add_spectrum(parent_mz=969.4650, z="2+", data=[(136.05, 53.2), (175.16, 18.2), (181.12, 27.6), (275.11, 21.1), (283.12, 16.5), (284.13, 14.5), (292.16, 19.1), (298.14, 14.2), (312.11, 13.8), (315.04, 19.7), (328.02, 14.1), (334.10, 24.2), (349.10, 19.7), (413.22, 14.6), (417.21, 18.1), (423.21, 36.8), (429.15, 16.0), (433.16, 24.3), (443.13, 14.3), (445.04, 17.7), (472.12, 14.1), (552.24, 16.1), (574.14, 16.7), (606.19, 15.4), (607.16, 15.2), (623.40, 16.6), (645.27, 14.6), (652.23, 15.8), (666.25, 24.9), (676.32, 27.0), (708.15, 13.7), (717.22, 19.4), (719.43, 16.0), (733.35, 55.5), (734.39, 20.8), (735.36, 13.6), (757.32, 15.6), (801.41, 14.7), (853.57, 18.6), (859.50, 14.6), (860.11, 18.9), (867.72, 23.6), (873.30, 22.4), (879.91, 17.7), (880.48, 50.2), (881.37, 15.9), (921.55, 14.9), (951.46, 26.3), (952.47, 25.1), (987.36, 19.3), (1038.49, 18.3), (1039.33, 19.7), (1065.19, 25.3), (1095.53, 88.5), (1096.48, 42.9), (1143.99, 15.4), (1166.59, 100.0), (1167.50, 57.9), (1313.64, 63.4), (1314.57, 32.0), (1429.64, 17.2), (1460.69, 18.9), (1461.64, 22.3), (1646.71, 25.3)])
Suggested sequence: YQGEFFAGSAFGPGVFTR (prob. 0.99)
Mods: none
Cleavages seen: 13 of 17
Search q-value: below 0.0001
Species: Trichodesmium erythraeum
Precursor neutral mass: 1936.915 Da
Residues the ladder does not order: Y1-Q2, P13-V15, F16-T17
Peak identities:
  175.16 y1
  423.21 y3
  676.32 y6
  733.35 y7
  880.48 y8
  951.46 y9
  1038.49 y10
  1095.53 y11
  1166.59 y12
  1313.64 y13
  1460.69 y14
  1646.71 y16
  292.16 b2
  349.10 b3
  987.36 b9
  275.11 b2-NH3
  734.39 y7 iso1
  881.37 y8 iso1
  1096.48 y11 iso1
  1167.50 y12 iso1
  1314.57 y13 iso1

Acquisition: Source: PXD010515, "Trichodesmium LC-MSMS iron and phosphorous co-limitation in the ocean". The sample was taken from Trichodesmium erythraeum IMS101. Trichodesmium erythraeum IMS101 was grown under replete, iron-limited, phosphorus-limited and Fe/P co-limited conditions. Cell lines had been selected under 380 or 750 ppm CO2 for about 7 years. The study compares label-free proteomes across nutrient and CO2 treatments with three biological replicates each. Experimental condition: strain: IMS101. The digest was prepared with trypsin. Instrument | Orbitrap Fusion. Fragment masses are of low resolution, good to about 0.5 m/z.